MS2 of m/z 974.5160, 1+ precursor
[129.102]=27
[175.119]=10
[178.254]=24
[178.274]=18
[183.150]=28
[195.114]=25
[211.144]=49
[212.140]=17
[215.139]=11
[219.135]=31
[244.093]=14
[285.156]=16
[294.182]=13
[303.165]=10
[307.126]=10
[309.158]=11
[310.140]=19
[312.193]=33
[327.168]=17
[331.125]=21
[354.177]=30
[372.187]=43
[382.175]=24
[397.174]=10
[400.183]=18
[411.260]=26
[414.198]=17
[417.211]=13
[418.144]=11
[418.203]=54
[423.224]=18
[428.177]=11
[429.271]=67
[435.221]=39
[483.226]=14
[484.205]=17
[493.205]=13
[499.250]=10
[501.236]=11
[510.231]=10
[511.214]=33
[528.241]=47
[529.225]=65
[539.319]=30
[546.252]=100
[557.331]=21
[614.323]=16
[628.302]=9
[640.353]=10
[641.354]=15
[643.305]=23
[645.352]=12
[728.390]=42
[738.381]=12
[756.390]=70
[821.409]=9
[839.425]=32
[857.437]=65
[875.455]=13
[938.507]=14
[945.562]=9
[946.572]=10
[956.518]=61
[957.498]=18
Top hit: KSSDQPLTV, probability 99%
Precursor mass error: +0.7 ppm; Matched intensity: 54%; Organism: Homo sapiens; Residues whose order the peaks leave open: K1-S3
Explained peaks: y2 at 219.14, y4 at 429.27, y5 at 557.33, b3 at 303.17, b5 at 546.25, b6 at 643.31, b7 at 756.39, b8 at 857.44, y4-H2O at 411.26, y5-H2O at 539.32, b4-H2O at 400.18, b5-H2O at 528.24, b5-NH3 at 529.23, b7-H2O at 738.38, b8-H2O at 839.43, a7 at 728.39, precursor-NH3 at 957.50, PL-CO internal at 183.15, PL internal at 211.14, LT internal at 215.14, DQ internal at 244.09, PLT-H2O internal at 294.18, PLT internal at 312.19, SDQ internal at 331.13, SDQP internal at 428.18

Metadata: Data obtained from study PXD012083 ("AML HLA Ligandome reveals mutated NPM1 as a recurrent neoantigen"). Source organism: Homo sapiens. Sample conditions: clinical group: acute myeloid leukemia; extract: HLA-bound peptides (immunoprecipitation). No digest: the peptides were measured without adding a protease. The method of fragmentation was HCD.